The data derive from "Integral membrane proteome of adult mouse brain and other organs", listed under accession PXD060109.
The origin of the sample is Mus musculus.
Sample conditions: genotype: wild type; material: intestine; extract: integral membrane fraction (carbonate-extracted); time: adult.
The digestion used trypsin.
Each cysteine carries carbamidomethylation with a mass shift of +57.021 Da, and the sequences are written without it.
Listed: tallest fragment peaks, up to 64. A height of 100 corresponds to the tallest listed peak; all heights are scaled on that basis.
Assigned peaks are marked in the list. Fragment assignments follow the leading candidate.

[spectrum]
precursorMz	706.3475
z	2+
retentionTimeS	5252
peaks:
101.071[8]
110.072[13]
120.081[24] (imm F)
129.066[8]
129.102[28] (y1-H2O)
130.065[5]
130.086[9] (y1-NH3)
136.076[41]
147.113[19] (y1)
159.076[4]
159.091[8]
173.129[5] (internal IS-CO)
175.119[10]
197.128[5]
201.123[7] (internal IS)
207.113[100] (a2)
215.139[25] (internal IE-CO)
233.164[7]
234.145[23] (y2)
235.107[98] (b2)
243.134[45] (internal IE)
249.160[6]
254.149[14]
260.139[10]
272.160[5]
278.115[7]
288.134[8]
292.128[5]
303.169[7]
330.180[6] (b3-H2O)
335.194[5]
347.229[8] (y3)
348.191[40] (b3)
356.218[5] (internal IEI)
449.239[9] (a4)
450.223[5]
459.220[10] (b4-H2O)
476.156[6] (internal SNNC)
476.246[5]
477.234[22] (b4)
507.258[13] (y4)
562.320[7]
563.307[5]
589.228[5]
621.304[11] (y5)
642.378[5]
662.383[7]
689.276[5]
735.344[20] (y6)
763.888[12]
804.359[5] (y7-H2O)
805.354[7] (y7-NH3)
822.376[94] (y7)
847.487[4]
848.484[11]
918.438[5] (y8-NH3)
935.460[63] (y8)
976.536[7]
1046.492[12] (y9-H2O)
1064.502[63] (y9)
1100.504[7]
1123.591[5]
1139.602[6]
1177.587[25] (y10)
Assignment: SFIEISNNCLSK, probability 0.99
Modifications: only the fixed ones
Formula: C60H98N16O21S
Calculated mass: 1410.6813 Da
Intensity explained: 75%
Bonds covered: 10 of 11
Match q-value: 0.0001